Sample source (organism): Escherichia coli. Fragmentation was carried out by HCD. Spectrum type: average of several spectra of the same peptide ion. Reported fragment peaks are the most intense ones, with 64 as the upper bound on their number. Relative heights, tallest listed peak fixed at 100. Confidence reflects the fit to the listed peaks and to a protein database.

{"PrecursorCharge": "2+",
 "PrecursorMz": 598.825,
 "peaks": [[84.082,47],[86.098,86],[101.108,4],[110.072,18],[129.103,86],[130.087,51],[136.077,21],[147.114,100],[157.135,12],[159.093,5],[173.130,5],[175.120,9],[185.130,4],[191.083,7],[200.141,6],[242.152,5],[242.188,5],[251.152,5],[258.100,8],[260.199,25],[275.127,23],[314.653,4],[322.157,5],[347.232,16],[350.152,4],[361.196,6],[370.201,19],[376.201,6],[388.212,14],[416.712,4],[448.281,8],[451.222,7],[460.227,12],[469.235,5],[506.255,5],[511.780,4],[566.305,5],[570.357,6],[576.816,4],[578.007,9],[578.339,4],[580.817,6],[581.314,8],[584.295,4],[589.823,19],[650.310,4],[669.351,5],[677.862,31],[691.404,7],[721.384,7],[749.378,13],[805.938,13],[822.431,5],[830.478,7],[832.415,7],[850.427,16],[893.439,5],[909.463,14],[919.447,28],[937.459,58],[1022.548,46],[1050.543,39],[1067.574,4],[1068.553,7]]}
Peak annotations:
y1 +K: 147.114
y2 +L: 260.199
y3 +S: 347.232
y4 +T: 448.281
y7 +GSV: 691.404
b2 +YW: 350.152
b3 +R: 506.255
b5 +GS: 650.310
b6 +V: 749.378
b7 +T: 850.427
b8 +S: 937.459
b8++: 469.235
b9 +L: 1050.543
y1-H2O: 129.103
y1-NH3: 130.087
y2-H2O: 242.188
y8-NH3: 830.478
b7-H2O: 832.415
b7-H2O++: 416.712
b8-H2O: 919.447
b8-H2O++: 460.227
a2: 322.157
a6: 721.384
a7: 822.431
a8: 909.463
a9: 1022.548
parent-H2O++: 589.823
immonium K-NH3: 84.082
immonium L/I: 86.098
immonium K: 101.108
immonium Y: 136.077
immonium W: 159.093
Best hit: YWRGSVTSLK (99%)
Modified residues: none
Calculated monoisotopic mass: 1195.6350 Da
Cleavages seen: 7 of 9
Order taken from the database: Y1-W2, G4-S5